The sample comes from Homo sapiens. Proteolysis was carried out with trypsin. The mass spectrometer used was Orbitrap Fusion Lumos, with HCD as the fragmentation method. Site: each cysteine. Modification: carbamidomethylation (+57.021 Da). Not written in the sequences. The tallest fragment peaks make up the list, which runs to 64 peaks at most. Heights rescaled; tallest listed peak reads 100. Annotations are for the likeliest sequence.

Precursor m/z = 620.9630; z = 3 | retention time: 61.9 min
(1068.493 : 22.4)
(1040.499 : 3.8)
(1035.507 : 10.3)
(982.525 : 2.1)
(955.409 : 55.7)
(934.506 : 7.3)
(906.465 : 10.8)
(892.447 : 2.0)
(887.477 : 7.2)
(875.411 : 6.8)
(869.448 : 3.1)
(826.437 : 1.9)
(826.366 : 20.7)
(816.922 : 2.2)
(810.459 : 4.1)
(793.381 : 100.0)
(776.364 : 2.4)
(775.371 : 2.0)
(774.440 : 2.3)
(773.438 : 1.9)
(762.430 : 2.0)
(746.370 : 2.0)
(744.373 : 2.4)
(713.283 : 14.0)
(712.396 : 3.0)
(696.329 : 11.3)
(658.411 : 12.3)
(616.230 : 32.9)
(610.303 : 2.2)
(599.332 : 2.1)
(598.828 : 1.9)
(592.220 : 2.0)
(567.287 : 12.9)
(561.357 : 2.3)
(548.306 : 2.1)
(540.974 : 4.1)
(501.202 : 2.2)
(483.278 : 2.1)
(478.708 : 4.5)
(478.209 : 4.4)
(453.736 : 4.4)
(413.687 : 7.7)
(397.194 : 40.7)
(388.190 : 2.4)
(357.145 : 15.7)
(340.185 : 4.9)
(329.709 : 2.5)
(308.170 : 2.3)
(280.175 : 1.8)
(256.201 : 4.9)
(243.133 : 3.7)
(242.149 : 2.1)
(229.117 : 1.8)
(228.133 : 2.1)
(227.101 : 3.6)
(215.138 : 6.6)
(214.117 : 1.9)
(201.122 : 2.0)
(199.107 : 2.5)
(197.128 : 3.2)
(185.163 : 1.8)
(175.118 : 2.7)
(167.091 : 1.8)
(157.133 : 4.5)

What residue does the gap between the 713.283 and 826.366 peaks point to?
The distance between the peaks is 113.083, which fits the residue mass of leucine or isoleucine (L/I), 113.084.

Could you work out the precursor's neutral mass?
M = (m/z − 1.00728) × 3 = 1859.867 Da.

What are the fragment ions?
175.118	y1 +R
567.287	y5
696.329	y6 +E
793.381	y7 +P
397.194	y7^2
906.465	y8 +L
453.736	y8^2
1035.507	y9 +E
501.202	b5
616.230	b6 +D
713.283	b7 +P
357.145	b7^2
826.366	b8 +L
413.687	b8^2
955.409	b9 +E
478.209	b9^2
1068.493	b10 +L
775.371	y7-H2O
388.190	y7-H2O^2
1040.499	a10
199.107	PE-CO internal
215.138	LE-CO internal
227.101	PE internal
243.133	LE internal
340.185	PLE internal
478.708	b9^2 iso1

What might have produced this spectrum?
RGGDDDPLELPEGTSFR
Match confidence: very strong

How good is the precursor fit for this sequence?
The mass error is +1.2 ppm, as the calculated m/z is 620.9623.